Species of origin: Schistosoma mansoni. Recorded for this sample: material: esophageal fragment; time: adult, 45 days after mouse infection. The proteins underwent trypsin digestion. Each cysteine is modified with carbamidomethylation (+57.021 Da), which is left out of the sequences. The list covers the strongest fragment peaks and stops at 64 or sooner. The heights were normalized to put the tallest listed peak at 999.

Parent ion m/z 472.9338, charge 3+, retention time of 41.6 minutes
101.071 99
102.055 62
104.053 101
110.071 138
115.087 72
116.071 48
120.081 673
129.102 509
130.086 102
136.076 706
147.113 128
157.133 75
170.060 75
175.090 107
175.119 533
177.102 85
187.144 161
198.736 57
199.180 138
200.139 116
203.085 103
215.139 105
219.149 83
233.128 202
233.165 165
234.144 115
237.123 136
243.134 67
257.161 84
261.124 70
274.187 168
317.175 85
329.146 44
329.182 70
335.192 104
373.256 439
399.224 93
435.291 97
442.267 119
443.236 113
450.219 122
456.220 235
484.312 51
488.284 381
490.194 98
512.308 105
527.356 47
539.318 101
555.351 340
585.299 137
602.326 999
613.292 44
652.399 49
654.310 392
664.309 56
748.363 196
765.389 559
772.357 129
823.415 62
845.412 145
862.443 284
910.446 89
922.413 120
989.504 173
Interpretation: AKELLPYNDVVR 0.98
Theoretical neutral mass: 1415.7773 Da; Matched intensity: 53%
Explained peaks: 102.055 [imm(E)], 136.076 [imm(Y)], 175.119 [y1], 200.139 [b2], 215.139 [int EL-CO], 233.128 [int PY-CO], 243.134 [int EL], 257.161 [y2-NH3], 261.124 [int PY], 274.187 [y2], 329.146 [int NDV], 329.182 [b3], 373.256 [y3], 442.267 [b4], 484.312 [int KELL], 488.284 [y4], 490.194 [int PYND], 527.356 [a5], 555.351 [b5], 585.299 [y5-NH3], 602.326 [y5], 652.399 [b6], 748.363 [y6-NH3], 765.389 [y6], 845.412 [y7-NH3], 862.443 [y7]